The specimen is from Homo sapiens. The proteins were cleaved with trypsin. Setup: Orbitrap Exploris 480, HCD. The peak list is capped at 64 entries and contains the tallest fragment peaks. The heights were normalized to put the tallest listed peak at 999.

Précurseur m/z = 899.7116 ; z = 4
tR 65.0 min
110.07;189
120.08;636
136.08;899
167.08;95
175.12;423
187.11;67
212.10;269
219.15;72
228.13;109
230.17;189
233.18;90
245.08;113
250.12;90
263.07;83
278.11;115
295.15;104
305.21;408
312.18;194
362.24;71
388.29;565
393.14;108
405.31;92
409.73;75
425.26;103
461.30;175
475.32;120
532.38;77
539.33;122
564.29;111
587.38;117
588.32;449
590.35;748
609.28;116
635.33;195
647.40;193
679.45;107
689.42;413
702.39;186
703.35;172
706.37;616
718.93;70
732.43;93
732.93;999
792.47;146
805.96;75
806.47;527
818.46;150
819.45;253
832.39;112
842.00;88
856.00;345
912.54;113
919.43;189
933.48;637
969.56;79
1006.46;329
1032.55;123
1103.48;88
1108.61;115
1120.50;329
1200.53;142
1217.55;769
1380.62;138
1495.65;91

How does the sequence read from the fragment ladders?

The 4+ precursor at m/z 899.7116 corresponds to a neutral mass of 3594.817 Da.

From a start of water plus a proton (19.018), the y ions read from the C-terminal end:
y1 175.12: +156.10 = R
y2 312.18: +137.06 = H
y3 425.26: +113.08 = L/I
y4 588.32: +163.06 = Y
y5 703.35: +115.03 = D
y6 832.39: +129.04 = E
y7 919.43: +87.04 = S
y8 1006.46: +87.03 = S
y9 1120.50: +114.04 = N
y10 1217.55: +97.05 = P
y11 1380.62: +163.07 = Y
y12 1495.65: +115.03 = D
Whole peptide (MH+) minus the last y ion: 2100.17 = a gap, left open

b ladder as read from the N-terminus, with a proton (1.007) as the base:
b1 362.24: +361.23 = G with the terminal +304.21
b2 475.32: +113.08 = L/I
b3 590.35: +115.03 = D
b4 689.42: +99.07 = V
b5 818.46: +129.04 = E
b6 933.48: +115.02 = D
b7 1032.55: +99.07 = V

The complement of y 1495.65 lies 1068.63 from b 1032.55: a gap, left open

Result: (+304.21)-GLDVEDV[gap 1068.63]DYPNSSEDYLHR, incomplete where a mass is shown. I and L are not distinguished.

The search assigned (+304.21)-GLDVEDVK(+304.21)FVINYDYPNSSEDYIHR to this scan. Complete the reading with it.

1068.63 Da is K(+304.21)FVINY, whose residues add up to 1068.629.
The whole peptide comes to 3594.813 Da, against 3594.817 measured.

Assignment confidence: 0.99
Fragment annotation: 175.12 = y1, 312.18 = y2, 425.26 = y3, 588.32 = y4, 703.35 = y5, 832.39 = y6, 919.43 = y7, 1006.46 = y8, 1120.50 = y9, 1217.55 = y10, 609.28 = y10²⁺, 1380.62 = y11, 1495.65 = y12, 362.24 = b1, 475.32 = b2, 590.35 = b3, 689.42 = b4, 818.46 = b5, 933.48 = b6, 1032.55 = b7, 732.93 = b8²⁺, 806.47 = b9²⁺, 856.00 = b10²⁺, 912.54 = b11²⁺, 969.56 = b12²⁺, 1108.61 = b14²⁺, 295.15 = y2-NH3, 1103.48 = y9-NH3, 1200.53 = y10-NH3, 212.10 = int PN, 228.13 = int IN, 245.08 = int ED, 250.12 = int NY-CO, 278.11 = int NY, 393.14 = int NYD, 532.38 = int VK(+304.21), 647.40 = int DVK(+304.21), 679.45 = int VK(+304.21)F, 110.07 = imm(H), 120.08 = imm(F), 136.08 = imm(Y), 305.21 = cleaved tag